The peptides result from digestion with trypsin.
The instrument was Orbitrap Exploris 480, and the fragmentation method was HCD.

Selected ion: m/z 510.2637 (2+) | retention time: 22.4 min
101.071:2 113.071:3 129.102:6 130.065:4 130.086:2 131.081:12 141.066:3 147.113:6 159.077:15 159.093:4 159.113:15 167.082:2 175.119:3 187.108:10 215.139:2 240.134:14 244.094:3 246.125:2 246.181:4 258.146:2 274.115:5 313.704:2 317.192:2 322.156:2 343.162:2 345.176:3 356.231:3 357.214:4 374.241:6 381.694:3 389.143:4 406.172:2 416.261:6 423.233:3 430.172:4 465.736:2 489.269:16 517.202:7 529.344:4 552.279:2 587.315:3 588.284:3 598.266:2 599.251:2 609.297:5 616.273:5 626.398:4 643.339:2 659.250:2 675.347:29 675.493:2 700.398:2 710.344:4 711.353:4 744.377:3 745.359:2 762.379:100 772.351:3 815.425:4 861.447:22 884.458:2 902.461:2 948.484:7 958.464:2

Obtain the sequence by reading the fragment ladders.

Neutral precursor mass: 1018.513 Da, from m/z 510.2637 at charge 2+.

y fragments, read from the C-terminus, starting with one water and one proton (19.018):
y1 147.113: +128.095 = K
y2 246.181: +99.068 = V
y3 374.241: +128.060 = Q
y4 489.269: +115.028 = D
y5 675.347: +186.078 = W
y6 762.379: +87.032 = S
y7 861.447: +99.068 = V
y8 948.484: +87.037 = S
Spacing between the final y ion and MH+: 71.04 = A

b ions, from the N-terminus, starting at a proton (1.007):
b2 159.077: +158.070 = a gap (could be A + S, or G + T, in either order)
b3 258.146: +99.069 = V
b4 345.176: +87.030 = S

ASVSWDQVK matches; calculated mass 1018.508 Da.

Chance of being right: 0.99
Marked peaks: {"y6": 762.379, "y5": 675.347, "y7": 861.447, "y4": 489.269, "b2": 159.077, "int. SV-CO": 159.113, "b3-H2O": 240.134, "a2": 131.081, "int. SV": 187.108, "int. SWDQ": 517.202, "y8": 948.484, "y3": 374.241, "y1-H2O": 129.102, "y1": 147.113, "y2": 246.181, "W immonium": 159.093, "y3-NH3": 357.214, "int. WDQ": 430.172, "int. SWD": 389.143, "y6-H2O": 744.377, "b4": 345.176, "y3-H2O": 356.231, "int. DQ": 244.094, "y6 2+": 381.694, "b2-H2O": 141.066, "y6-NH3": 745.359, "y1-NH3": 130.086, "y8-H2O 2+": 465.736, "int. DQV": 343.162, "Q immonium": 101.071, "b3": 258.146}